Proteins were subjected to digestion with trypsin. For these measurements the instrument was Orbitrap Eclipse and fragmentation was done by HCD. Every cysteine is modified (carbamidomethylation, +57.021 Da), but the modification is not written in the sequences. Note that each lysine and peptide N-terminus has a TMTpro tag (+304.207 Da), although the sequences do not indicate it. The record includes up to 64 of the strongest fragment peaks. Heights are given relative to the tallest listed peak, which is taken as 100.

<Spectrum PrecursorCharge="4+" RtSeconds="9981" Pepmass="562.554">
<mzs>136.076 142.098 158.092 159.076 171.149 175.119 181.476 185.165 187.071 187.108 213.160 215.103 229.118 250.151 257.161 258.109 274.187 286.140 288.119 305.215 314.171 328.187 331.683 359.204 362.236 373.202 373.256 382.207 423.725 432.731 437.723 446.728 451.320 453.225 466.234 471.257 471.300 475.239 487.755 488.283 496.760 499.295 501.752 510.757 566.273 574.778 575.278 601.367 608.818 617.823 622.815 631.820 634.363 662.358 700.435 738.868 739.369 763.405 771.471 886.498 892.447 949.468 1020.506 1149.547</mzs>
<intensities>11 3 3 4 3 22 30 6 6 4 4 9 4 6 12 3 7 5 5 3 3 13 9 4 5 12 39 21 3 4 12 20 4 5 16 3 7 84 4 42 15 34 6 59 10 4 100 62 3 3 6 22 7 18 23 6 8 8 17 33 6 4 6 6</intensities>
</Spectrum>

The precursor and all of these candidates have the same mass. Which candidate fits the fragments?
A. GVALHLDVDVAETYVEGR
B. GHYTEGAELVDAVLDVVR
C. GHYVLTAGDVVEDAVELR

Option B.

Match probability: 99%
Labelled peaks:
immonium Y	136.076
y(1)-NH3	158.092
int(EG-CO)	159.076
y(1)	175.119
int(LV-CO)	185.165
int(EG)	187.071
int(VD-CO)	187.108
int(LV)	213.160
int(VD)	215.103
int(LD)	229.118
b(2)^2+	250.151
y(2)-NH3	257.161
int(EGA)	258.109
y(2)	274.187
int(VDA)	286.140
int(TEG)	288.119
whole tag	305.215
int(AEL)	314.171
int(LVD)	328.187
b(3)^2+	331.683
b(1)	362.236
b(4)-H2O^2+	373.202
y(3)	373.256
b(4)^2+	382.207
b(5)-H2O^2+	437.723
b(5)^2+	446.728
b(6)-H2O^2+	466.234
y(4)-NH3	471.257
a(2)	471.300
b(6)^2+	475.239
y(4)	488.283
b(2)	499.295
b(7)-H2O^2+	501.752
b(7)^2+	510.757
b(8)-H2O^2+	566.273
b(8)^2+	575.278
y(5)	601.367
b(9)-H2O^2+	622.815
b(9)^2+	631.820
a(3)	634.363
b(3)	662.358
y(6)	700.435
b(11)^2+	738.868
b(11)^2+ M+1	739.369
b(4)	763.405
y(7)	771.471
y(8)	886.498
b(5)	892.447
b(6)	949.468
b(7)	1020.506
b(8)	1149.547